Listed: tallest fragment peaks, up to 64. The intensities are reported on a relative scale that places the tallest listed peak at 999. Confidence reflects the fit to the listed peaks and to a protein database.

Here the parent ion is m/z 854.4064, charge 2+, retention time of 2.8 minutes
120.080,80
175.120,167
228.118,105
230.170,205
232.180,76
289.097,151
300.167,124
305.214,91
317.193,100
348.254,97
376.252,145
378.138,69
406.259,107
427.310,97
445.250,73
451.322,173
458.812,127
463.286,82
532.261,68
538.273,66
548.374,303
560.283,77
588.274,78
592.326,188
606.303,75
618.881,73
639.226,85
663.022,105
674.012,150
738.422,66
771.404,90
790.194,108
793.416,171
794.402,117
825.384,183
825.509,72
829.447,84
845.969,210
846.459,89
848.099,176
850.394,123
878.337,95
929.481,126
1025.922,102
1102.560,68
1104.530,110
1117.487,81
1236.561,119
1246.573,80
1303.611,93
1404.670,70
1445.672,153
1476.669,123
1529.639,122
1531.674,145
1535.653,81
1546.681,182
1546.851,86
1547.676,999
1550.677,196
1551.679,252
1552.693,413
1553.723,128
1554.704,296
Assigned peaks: b3 (592.326); b5 (793.416); y1 (175.120); b1 (376.252); y3-NH3 (300.167); y3 (317.193); a1 (348.254); cleaved tag (305.214); b2 (463.286); imm(F) (120.080); y4 (445.250)
Likeliest peptide: (tmtpro)-ASENSYFC(cam)QAAR
Est. probability: 90%
Chemical formula: C66[13C]7H111N19[15N]2O24S; Calculated mass: 1706.8007 Da; Error: -1.4 ppm; Bonds covered: 7 of 11; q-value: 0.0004; Source protein: Probable E3 ubiquitin-protein ligase HECTD4 (HECTD4, Q9Y4D8); Species: Homo sapiens; Neutral mass: 1706.798 Da

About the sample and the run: Material from Homo sapiens was analysed. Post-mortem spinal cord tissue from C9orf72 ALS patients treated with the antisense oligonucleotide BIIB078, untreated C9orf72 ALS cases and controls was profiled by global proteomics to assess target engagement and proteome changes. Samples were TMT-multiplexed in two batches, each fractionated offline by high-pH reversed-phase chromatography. The sample: run type: fraction series; material: spinal cord tissue; extract: high-pH reversed-phase peptide fraction; fraction: 62. Protease for the digest: trypsin. Setup: Orbitrap Astral, HCD.